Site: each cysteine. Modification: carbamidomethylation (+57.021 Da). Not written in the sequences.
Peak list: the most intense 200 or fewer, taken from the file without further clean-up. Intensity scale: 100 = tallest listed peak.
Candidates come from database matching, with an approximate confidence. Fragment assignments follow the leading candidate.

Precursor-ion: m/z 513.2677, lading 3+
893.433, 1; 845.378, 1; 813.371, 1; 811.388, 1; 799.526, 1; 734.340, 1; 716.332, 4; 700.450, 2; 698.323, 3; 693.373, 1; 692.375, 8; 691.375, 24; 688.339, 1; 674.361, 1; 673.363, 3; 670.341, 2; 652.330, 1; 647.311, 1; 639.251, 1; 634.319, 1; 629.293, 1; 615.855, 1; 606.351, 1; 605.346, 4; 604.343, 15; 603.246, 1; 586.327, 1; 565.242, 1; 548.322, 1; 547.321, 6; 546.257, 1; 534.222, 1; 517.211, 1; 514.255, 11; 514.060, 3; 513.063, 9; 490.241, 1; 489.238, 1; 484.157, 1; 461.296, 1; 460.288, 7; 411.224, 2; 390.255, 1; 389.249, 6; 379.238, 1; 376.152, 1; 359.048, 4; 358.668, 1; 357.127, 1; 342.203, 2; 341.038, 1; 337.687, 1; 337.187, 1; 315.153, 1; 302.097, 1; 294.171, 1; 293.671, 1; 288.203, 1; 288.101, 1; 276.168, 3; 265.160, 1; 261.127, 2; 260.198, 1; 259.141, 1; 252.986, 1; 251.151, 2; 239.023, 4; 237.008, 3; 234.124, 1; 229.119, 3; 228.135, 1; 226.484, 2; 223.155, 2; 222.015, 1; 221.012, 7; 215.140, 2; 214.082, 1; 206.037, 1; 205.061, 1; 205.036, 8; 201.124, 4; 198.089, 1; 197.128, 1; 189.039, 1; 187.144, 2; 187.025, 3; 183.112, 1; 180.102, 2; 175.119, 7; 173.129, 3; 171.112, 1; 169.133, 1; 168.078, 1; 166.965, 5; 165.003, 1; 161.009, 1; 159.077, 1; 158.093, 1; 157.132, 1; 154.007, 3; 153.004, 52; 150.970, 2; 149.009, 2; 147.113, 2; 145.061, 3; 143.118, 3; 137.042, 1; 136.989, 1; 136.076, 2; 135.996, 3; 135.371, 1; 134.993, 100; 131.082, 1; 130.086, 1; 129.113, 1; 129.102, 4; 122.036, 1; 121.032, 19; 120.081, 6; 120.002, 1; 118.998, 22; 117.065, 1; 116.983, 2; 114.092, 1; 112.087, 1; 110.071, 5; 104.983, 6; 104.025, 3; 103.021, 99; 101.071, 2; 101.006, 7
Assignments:
  175.119 y_1 +R
  276.168 y_2 +T
  389.249 y_3 +L
  460.288 y_4 +A
  547.321 y_5 +S
  604.343 y_6 +G
  691.375 y_7 +S
  229.119 b_2 +LD
  342.203 b_3 +L
  489.238 b_4 +M[Oxidation]
  546.257 b_5 +G
  647.311 b_6 +T
  734.340 b_7 +S
  158.093 y_1-NH3
  259.141 y_2-NH3
  265.160 y_5-H2O²⁺
  586.327 y_6-H2O
  293.671 y_6-H2O²⁺
  673.363 y_7-H2O
  337.187 y_7-H2O²⁺
  629.293 b_6-H2O
  670.341 b_7-CH4SO
  716.332 b_7-H2O
  201.124 a_2
  112.087 imm. R-NH3
  129.113 imm. R
  337.687 y_7-H2O²⁺ iso1
  390.255 y_3 iso1
  461.296 y_4 iso1
  548.322 y_5 iso1
  605.346 y_6 iso1
  606.351 y_6 iso2
  674.361 y_7-H2O iso1
  692.375 y_7 iso1
  693.373 y_7 iso2
Assignment: LDLM[Oxidation]GTSISGSALTR
Posterior probability: 0.99
Close rivals: none in contention
Formula: C63H112N18O24S
Theoretical neutral mass: 1536.7818 Da
Matched intensity: 20%
Backbone bonds with an ion: 13 of 14
Source protein: Protein DIA2 (DIA2, Q08496)
Protein positions: 556-570
Neutral mass: 1536.781 Da
Residues whose order the peaks leave open: L1-D2

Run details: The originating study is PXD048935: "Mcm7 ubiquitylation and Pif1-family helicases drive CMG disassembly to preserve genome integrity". organism=Saccharomyces cerevisiae. Recorded for this sample: strain: W303 background; material: cell extract immunoprecipitate; time: mid S-phase; extract: IgG immunoprecipitation, gel lane cut into 40 slices. The proteins had been digested by trypsin. Instrument: Orbitrap Exploris 480.